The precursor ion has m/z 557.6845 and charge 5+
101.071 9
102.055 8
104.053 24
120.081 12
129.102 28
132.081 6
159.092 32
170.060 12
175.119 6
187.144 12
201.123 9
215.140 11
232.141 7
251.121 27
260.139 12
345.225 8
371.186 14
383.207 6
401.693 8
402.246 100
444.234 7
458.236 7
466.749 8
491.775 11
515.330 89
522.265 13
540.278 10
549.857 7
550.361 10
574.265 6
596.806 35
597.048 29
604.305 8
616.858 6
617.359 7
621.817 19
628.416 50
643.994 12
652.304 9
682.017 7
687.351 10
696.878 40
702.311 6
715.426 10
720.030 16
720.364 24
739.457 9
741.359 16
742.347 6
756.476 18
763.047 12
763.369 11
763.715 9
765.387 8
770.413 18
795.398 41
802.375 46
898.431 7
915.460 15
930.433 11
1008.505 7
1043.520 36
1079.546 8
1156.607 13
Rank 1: ITWPEDISRAEMLMELKHLRNDS (99%)
Modifications: none | Theoretical neutral mass: 2783.3735 Da | Precursor mass error: +4.5 ppm | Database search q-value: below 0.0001 | Species: Akkermansia muciniphila | Precursor neutral mass: 2783.386 Da
Annotated peaks:
m/z 102.055: E immonium
m/z 104.053: M immonium
m/z 159.092: W immonium
m/z 187.144: a2+
m/z 215.140: b2+
m/z 371.186: y6++
m/z 383.207: b3-H2O+
m/z 491.775: y8++
m/z 604.305: y5+
m/z 621.817: y10++
m/z 643.994: y16+++
m/z 682.017: b17+++
m/z 720.030: y18+++
m/z 720.364: y18+++ 13C
m/z 741.359: y6+
m/z 742.347: b6+
m/z 763.047: y19+++
m/z 763.369: b13-NH3++
m/z 765.387: b19+++
m/z 795.398: y20+++
m/z 1079.546: y18++

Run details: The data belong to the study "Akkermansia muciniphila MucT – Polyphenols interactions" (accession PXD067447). Organism(s): Akkermansia muciniphila ATCC BAA-835. Experimental condition: strain: MucT (ATCC BAA-835); material: cells; medium: basal medium; treatment: vehicle control; time: 21 h. Digestion was done with trypsin. Which instrument and fragmentation? Orbitrap Exploris 480 and HCD.